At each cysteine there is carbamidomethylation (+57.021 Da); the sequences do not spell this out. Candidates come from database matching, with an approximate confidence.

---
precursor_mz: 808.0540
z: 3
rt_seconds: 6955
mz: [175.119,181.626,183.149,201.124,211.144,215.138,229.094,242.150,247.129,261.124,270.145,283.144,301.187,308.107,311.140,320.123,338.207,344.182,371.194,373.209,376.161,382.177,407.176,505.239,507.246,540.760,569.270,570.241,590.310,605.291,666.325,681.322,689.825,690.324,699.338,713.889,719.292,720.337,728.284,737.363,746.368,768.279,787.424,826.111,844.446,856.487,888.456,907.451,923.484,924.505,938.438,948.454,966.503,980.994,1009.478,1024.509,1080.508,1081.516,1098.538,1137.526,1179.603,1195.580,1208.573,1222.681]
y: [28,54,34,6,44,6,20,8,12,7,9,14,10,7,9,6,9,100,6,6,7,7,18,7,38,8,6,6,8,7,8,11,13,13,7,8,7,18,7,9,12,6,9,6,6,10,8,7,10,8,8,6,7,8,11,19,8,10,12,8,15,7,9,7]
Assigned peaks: y2 +LD 247.129; y3 +P 344.182; y4 +Y 507.246; b2 +YF 311.140; b3 +A 382.177; b6 +GNL 666.325; b7 +A 737.363; b10 +SGG 938.438; b11 +A 1009.478; b12 +A 1080.508; b13 +G 1137.526; b14 +A 1208.573; b7-NH3 720.337; a2 283.144; internal ATSL 373.209; internal CFV 407.176; internal CFVY 570.241; b12 M+1 1081.516
Match: YFAGNLASGGAAGATSLCFVYPLD 0.99
Monoisotopic mass: 2421.1311 Da
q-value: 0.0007
Precursor neutral mass: 2421.140 Da
Order taken from the database: Y1-F2, G4-L6, S8-G10, T15-V20, L23-D24

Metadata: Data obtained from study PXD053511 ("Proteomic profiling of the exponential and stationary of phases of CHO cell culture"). The sample derives from Cricetulus griseus. Conditions of this sample: strain: CHO-K1GS (non-antibody producing); material: cell pellet; medium: CD FortiCHO with 4 mM L-glutamine; treatment: cycloheximide before harvest; dose: 100 µg/ml for 5 min; time: 96 h (exponential phase). Digestion: trypsin. Recorded with HCD fragmentation (instrument: Orbitrap Eclipse).